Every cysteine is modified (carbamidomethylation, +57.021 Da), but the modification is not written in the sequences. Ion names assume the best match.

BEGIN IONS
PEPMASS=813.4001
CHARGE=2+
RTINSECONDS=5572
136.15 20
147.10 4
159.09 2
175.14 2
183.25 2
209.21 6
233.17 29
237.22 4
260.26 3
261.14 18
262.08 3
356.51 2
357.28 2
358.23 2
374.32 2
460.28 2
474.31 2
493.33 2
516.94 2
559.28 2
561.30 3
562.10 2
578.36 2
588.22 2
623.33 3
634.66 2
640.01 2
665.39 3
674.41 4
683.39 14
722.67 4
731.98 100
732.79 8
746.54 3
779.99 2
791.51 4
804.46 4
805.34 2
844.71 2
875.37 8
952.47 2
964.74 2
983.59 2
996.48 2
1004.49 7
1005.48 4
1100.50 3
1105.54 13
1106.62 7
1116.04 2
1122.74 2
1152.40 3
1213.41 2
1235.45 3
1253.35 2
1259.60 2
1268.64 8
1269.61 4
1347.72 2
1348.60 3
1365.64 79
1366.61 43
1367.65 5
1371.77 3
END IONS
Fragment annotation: 175.14 (y(1)), 474.31 (y(3)), 561.30 (y(4)), 674.41 (y(5)), 875.37 (y(7)), 1004.49 (y(8)), 1105.54 (y(9)), 1268.64 (y(10)), 1365.64 (y(11)), 683.39 (y(11)^2+), 731.98 (y(12)^2+), 261.14 (b(2)), 952.47 (b(8)), 1152.40 (b(10)), 1347.72 (y(11)-H2O), 1348.60 (y(11)-NH3), 233.17 (a(2)), 804.46 (precursor-H2O^2+), 159.09 (immonium W), 1005.48 (y(8) M+1), 1106.62 (y(9) M+1), 1269.61 (y(10) M+1), 1366.61 (y(11) M+1)
Interpretation: YPPYTESNLSWLR (99%)
Mods: none
Elemental formula: C76H108N18O22
Calculated mass: 1624.7886 Da
Precursor error: -1.8 ppm
Explained intensity: 74%
Protein match: Aldehyde dehydrogenase (aldh3b1, Q7ZU10)
Protein's organism: Danio rerio
Observed mass: 1624.786 Da
Order taken from the database: S7-N8, W11-L12

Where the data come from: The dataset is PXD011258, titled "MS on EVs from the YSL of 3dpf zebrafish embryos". Origin (species): Danio rerio. The sample: material: extracellular vesicles. The proteins underwent trypsin digestion. The measurements used LTQ Orbitrap as the mass spectrometer and HCD for fragmentation. MS2 resolution: low (0.5 m/z tolerance).